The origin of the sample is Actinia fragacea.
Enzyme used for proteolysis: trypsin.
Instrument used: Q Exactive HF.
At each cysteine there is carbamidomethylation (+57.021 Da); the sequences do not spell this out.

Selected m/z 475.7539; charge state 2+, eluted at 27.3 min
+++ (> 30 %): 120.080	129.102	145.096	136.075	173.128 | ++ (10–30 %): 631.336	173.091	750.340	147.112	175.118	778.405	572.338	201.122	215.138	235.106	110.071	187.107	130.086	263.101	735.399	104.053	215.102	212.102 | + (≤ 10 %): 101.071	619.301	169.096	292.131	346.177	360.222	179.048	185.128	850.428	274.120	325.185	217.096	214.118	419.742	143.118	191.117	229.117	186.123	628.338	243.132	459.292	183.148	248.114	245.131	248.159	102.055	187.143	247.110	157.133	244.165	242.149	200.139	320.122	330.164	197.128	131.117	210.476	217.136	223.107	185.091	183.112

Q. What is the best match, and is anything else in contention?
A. TAFGDVNVK
Confidence: fairly high, 90%

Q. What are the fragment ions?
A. imm(F) (120.080), y1-H2O (129.102), y1-NH3 (130.086), a2 (145.096), y1 (147.112), b2 (173.091), FGD internal (320.122), y3 (360.222), y4 (459.292), y6 (631.336), y7 (778.405)

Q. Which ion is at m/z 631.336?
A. The peak at m/z 631.336 is y6: the last 6 residues (GDVNVK), charge 1+.

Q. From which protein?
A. Integrin beta (LOC116296725, A0A6P8I7I9, Actinia tenebrosa), residues 429 to 437.

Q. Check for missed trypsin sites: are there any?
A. Missed cleavages: none.

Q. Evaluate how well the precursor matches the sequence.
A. That is an error of +6.7 ppm, since the calculated m/z is 475.7507.